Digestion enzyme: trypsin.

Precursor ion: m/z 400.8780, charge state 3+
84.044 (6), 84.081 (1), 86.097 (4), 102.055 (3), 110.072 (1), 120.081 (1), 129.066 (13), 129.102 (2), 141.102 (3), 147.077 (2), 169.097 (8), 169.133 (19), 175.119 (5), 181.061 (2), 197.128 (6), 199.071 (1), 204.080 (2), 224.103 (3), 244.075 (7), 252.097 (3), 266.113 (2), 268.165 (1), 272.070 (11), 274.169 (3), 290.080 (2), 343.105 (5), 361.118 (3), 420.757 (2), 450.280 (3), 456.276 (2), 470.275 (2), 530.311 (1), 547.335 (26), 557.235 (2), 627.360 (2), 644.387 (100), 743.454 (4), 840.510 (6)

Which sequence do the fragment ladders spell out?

Precursor neutral mass is 1199.612 Da (m/z 400.8780, charge state 3+).

Stepping through the y ions from the C-terminus, beginning from water plus a proton (19.018):
y1 175.119: +156.101 = R
y3 450.280: +275.161 = a gap that may be F + K (this step gives no order)
y4 547.335: +97.055 = P
y5 644.387: +97.052 = P
y6 743.454: +99.067 = V
y7 840.510: +97.056 = P
The gap from the last y ion to the whole peptide (MH+) is 360.11, which corresponds to residues not identified by this step

Starting from a proton (1.007), the b series reads from the N-terminus:
b2 290.080: +289.073 = a gap that may be C(+57.02) + E (this step gives no order)
b3 361.118: +71.038 = A
b5 557.235: +196.117 = a gap that may be P + V (this step gives no order)

Result: [289.073 Da]APVPP[275.161 Da]R, incomplete where a mass is shown.

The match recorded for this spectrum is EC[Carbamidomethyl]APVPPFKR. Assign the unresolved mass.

EC[Carbamidomethyl] accounts for the 289.073 gap (calc. 289.073).
FK accounts for the 275.161 gap (calc. 275.163).
The whole peptide comes to 1199.612 Da, against 1199.612 measured.

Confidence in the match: very strong
Ion assignments: 84.044 imm(E-H2O), 84.081 imm(K-NH3), 102.055 a_1, 120.081 imm(F), 141.102 int. AP-CO, 169.097 int. AP, 169.133 int. PV-CO, 175.119 y_1, 197.128 int. PV, 268.165 int. APV, 272.070 b_2-H2O, 274.169 y_4 2+, 290.080 b_2, 343.105 b_3-H2O, 361.118 b_3, 420.757 y_7 2+, 450.280 y_3, 456.276 y_8 2+, 470.275 int. PPFK, 530.311 y_4-NH3, 547.335 y_4, 557.235 b_5, 627.360 y_5-NH3, 644.387 y_5, 743.454 y_6, 840.510 y_7